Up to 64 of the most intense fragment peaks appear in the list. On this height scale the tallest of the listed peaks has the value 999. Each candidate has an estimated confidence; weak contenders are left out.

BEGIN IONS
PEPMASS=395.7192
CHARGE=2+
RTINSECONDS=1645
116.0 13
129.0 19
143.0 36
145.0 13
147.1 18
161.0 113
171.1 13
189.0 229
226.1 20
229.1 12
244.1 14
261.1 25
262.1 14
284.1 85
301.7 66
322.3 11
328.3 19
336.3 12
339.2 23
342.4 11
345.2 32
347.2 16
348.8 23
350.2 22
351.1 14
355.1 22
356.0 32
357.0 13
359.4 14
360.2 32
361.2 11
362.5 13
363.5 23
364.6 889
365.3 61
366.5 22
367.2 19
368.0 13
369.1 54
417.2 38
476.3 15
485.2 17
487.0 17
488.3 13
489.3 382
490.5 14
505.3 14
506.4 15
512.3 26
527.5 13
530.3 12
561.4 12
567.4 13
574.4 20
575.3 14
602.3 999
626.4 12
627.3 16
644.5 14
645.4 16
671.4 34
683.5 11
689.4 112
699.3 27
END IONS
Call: TSIDLNK
Certainty: 99%
Modified residues: none; Molecular formula: C33H59N9O13; Share of listed intensity explained: 54%; Backbone bonds with an ion: 5 of 6; Organism: Saccharomyces cerevisiae; Measured neutral mass: 789.424 Da; Order not shown by the fragments: N6-K7
Fragment ions: 261.1 y2; 489.3 y4; 602.3 y5; 301.7 y5(2+); 689.4 y6; 345.2 y6(2+); 189.0 b2; 417.2 b4; 671.4 y6-18; 284.1 b3-18; 512.3 b5-18; 161.0 a2

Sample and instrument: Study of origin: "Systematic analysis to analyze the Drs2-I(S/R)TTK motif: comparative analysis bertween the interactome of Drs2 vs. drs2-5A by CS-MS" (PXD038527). Source organism: Saccharomyces cerevisiae. Proteins were cut into peptides with trypsin. Instrument: LTQ Orbitrap Velos; fragmentation: CID. Fragment m/z values are accurate only to about 0.5.